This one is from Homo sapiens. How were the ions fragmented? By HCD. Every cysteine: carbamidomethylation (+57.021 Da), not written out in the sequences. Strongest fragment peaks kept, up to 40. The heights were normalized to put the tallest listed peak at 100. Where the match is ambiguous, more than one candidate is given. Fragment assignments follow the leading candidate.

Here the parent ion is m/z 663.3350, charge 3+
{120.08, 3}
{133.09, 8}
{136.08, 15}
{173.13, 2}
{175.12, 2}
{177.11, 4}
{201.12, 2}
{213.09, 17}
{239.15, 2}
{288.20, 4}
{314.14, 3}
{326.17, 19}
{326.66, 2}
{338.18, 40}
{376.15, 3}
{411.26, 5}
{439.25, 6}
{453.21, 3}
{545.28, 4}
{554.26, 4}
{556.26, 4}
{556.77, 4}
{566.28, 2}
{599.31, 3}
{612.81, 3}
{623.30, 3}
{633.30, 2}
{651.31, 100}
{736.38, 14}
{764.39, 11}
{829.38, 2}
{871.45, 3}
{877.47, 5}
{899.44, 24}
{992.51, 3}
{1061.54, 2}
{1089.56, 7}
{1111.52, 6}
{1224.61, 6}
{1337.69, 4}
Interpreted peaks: y5 = 651.31, y2 = 338.18, b8 = 899.44, internal-PDL = 326.17, internal-PD = 213.09, imm Y = 136.08, b7 = 736.38, y6 = 764.39, y9 = 1089.56, b11 = 1224.61, internal-PDLL = 439.25, b10 = 1111.52, y7 = 877.47, b10²⁺ iso1 = 556.77, y4 = 554.26, y9²⁺ = 545.28, b10²⁺ = 556.26, b12 = 1337.69, b11²⁺ = 612.81, a8 = 871.45, y8 = 992.51, internal-YPD = 376.15, internal-PTD = 314.14, b6 = 623.30, y3 = 453.21, y5-H2O = 633.30, b5 = 566.28, y1 = 175.12
ID: PTHVMGLYPDLLPTDYR (prob. 99%)
Elemental formula: C91H138N22O26S
Calculated mass: 1986.9873 Da
Matched intensity: 89%
Cleavages seen: 12 of 16
Protein's organism: Homo sapiens
Measured neutral mass: 1986.983 Da
Stretches of unproven order: P1-M5